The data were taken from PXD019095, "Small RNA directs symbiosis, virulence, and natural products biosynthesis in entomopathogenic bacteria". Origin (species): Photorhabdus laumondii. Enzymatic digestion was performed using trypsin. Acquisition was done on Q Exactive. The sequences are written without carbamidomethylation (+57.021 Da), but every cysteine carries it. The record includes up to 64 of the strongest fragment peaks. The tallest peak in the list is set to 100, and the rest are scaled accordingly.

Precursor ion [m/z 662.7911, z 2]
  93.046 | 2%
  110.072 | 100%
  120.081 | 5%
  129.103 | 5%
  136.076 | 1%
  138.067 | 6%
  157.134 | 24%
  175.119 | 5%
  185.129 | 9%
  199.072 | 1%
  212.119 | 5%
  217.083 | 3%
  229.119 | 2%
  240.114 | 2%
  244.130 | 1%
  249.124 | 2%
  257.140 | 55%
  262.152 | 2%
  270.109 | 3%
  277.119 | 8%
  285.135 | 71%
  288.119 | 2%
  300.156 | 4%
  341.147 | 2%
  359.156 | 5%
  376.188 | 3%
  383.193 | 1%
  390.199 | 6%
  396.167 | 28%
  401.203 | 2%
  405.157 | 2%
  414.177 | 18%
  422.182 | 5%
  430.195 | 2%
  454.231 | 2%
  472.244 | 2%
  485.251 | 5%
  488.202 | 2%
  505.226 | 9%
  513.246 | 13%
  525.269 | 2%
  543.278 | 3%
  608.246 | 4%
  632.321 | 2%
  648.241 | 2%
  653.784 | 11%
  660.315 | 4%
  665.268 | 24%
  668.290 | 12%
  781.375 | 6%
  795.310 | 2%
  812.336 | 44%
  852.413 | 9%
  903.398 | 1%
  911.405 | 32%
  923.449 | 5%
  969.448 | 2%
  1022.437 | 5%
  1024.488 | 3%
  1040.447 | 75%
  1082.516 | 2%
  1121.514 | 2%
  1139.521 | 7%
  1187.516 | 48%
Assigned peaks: 110.072 is H immonium, 120.081 is F immonium, 175.119 is y1, 229.119 is internal EV, 249.124 is internal FE-CO, 257.140 is a2, 262.152 is y2, 277.119 is internal FE, 285.135 is b2, 376.188 is internal FEV, 396.167 is b3-H2O, 405.157 is y3-NH3, 414.177 is b3, 422.182 is y3, 485.251 is a4, 513.246 is b4, 608.246 is y5, 632.321 is a5, 648.241 is y6-NH3, 653.784 is parent-H2O²⁺, 660.315 is b5, 665.268 is y6, 795.310 is y7-NH3, 812.336 is y7, 903.398 is b8, 911.405 is y8, 1022.437 is y9-H2O, 1040.447 is y9, 1187.516 is y10
Candidate: HFEVFGGECSR
How sure: almost certain, 99%
Other possibilities: none
Modifications: only the fixed ones
Calculated monoisotopic mass: 1323.5666 Da
Intensity explained: 79%
Backbone bonds with an ion: 9 of 10
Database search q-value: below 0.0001
Stretches of unproven order: G7-E8
Probably co-isolated: AIDTAAIYNNEK (2+, m/z 661.83): 185.129 is b2, 300.156 is b3, 390.199 is y3, 401.203 is b4, 472.244 is b5, 543.278 is b6